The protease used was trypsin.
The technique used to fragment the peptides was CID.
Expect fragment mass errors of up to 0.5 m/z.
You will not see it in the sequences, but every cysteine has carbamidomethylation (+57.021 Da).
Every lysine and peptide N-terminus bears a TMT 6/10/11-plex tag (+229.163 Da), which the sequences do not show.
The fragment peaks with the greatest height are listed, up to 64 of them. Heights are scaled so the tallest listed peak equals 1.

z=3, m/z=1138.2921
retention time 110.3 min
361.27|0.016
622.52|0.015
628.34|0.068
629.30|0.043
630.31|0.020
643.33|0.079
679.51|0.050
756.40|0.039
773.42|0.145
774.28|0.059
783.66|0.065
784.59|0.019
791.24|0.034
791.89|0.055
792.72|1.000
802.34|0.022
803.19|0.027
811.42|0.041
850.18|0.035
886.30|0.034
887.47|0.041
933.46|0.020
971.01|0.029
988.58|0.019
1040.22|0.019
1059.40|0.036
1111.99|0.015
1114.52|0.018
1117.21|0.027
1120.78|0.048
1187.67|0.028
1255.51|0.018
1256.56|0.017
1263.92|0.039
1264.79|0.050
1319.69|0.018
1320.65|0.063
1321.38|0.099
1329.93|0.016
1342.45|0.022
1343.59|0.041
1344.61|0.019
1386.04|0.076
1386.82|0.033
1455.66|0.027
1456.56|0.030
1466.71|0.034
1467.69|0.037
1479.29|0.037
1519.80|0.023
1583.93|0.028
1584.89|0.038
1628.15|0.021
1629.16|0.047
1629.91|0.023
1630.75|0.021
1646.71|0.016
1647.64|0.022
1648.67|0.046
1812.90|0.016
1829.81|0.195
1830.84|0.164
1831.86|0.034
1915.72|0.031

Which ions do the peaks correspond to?
ion	m/z
y5	773.42
y8²⁺	679.51
y10	1583.93
y11²⁺	850.18
y13²⁺	971.01
y23²⁺	1479.29
b4	643.33
b6	887.47
b7	988.58
b9	1187.67
b11	1343.59
b15	1829.81
y10²⁺ or b13-H2O²⁺	792.72
y5+i	774.28
b11+i	1344.61
b15+i	1830.84

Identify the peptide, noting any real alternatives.
NIADLMTQAGVEELDPENKIPTAQK (very high, 99%)